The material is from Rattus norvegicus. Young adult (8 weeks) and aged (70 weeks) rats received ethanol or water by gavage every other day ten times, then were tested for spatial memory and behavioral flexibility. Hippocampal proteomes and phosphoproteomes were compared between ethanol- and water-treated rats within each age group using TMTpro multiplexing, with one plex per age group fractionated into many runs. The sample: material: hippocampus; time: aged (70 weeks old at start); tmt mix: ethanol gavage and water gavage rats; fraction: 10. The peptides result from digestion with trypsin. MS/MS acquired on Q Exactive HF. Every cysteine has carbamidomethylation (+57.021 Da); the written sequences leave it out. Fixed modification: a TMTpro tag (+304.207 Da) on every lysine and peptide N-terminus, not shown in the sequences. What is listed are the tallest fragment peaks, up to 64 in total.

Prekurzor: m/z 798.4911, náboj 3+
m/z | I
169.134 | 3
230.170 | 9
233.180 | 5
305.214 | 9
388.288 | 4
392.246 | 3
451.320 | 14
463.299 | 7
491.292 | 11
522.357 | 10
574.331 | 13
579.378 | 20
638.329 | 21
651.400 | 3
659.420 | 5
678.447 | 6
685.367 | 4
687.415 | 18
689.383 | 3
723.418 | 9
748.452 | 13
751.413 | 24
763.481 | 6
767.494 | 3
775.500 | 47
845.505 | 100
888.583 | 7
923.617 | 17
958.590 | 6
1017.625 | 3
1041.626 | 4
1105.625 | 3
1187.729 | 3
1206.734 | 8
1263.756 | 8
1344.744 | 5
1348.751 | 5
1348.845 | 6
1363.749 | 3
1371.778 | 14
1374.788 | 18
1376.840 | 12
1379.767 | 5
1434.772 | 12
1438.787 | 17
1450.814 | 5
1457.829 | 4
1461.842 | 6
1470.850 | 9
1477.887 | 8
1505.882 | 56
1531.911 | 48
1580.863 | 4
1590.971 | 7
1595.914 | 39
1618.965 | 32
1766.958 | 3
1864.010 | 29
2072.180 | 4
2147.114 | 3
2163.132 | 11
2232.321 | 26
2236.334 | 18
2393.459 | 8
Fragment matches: 451.32: y1 +K; 522.36: y2 +A; 579.38: y3 +G; 678.45: y4 +V; 775.50: y5 +P; 888.58: y6 +L; 1017.63: y7 +E; 1187.73: y9 +GL; 1470.85: y12 +PGE; 392.25: b1 +S; 923.62: b3 +VK; 1206.73: b6 +PGE; 1263.76: b7 +G; 1376.84: b8 +L; 1505.88: b9 +E; 1618.97: b10 +L; 1348.85: a8; 1477.89: a9; 1590.97: a10; 2393.46: precursor; 305.21: intact tag
First choice: SVKPGEGLELPVGAK (prob. 99%)
Mods: only the fixed ones
Monoisotopic mass: 2392.4511 Da
Explained intensity: 34%
Bonds covered: 11 of 14
Residues the ladder does not order: V2-K3, P4-E6
Likely co-fragmented peptide: WM(ox)IPPEAK [z=2] - 638.33: b2; 651.40: y3; 748.45: y4; 751.41: b3; 845.51: y5; 958.59: y6; 1105.63: y7